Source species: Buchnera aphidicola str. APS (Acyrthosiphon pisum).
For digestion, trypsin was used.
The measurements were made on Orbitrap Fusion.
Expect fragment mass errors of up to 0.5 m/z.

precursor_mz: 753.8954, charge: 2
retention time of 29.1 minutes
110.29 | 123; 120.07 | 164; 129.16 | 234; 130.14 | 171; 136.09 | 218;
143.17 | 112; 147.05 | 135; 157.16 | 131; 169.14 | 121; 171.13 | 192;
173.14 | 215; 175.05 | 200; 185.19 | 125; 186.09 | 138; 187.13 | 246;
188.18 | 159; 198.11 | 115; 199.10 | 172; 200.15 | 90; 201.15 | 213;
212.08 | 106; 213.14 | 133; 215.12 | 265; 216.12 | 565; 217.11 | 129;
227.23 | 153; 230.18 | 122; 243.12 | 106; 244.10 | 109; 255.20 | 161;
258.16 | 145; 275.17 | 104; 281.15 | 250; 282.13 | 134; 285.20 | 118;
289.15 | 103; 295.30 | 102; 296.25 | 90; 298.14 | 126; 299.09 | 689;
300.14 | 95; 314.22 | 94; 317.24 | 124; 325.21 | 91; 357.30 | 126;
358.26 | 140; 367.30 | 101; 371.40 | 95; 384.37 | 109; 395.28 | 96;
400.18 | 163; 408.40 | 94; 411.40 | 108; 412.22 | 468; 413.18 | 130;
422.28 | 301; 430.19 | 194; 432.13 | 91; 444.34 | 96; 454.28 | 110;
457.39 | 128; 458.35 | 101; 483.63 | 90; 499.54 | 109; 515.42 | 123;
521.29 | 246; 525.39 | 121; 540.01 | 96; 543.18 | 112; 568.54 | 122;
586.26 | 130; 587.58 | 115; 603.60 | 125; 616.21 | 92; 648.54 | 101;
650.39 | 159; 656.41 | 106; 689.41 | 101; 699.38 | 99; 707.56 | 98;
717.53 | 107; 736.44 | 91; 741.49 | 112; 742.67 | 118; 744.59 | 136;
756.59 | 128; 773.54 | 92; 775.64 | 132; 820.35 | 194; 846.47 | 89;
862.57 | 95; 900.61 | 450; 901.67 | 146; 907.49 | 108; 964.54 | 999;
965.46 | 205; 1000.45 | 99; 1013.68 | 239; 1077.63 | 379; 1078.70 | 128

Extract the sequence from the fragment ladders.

For precursor m/z 753.8954 and charge 2+: neutral mass 1505.776 Da.

For the y series, read from the C-terminus and start from water plus a proton (19.018):
y1 147.05: +128.03 = K/Q
y2 275.17: +128.12 = K/Q
y3 422.28: +147.11 = a gap consistent with F, or M(+15.99)
y4 521.29: +99.01 = V
y5 650.39: +129.10 = E
y7 820.35: +169.96 = a gap consistent with A + V, or G + L/I
y8 907.49: +87.14 = S
y9 964.54: +57.05 = G
y10 1077.63: +113.09 = L/I
From the last y ion to the intact peptide (MH+): 429.15 = a gap, left open

The b series goes from the N-terminus, and its starting value is a proton (1.007):
b2 216.12: +215.11 = a gap consistent with K/Q + S, or N + T
b3 317.24: +101.12 = T
b4 430.19: +112.95 = L/I

From these steps alone: <gap 215.11>TLLGS<gap 169.96>EV<gap 147.11>(K/Q)(K/Q). Any L could be I.

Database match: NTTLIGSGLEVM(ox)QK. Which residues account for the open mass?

215.11 = NT (calculated 215.091)
169.96 = GL (calculated 170.106)
147.11 = M(ox) (calculated 147.035)
Calculated mass 1505.776 Da; observed 1505.776 Da.

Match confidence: 99%
Peak labels: 129.16 is y1-H2O, 147.05 is y1, 198.11 is b2-H2O, 199.10 is b2-NH3, 216.12 is b2, 258.16 is y2-NH3, 275.17 is y2, 289.15 is a3, 299.09 is b3-H2O, 317.24 is b3, 412.22 is b4-H2O, 422.28 is y3, 430.19 is b4, 521.29 is y4, 525.39 is b5-H2O, 650.39 is y5, 820.35 is y7, 907.49 is y8, 964.54 is y9, 965.46 is y9 isotope, 1077.63 is y10, 1078.70 is y10 isotope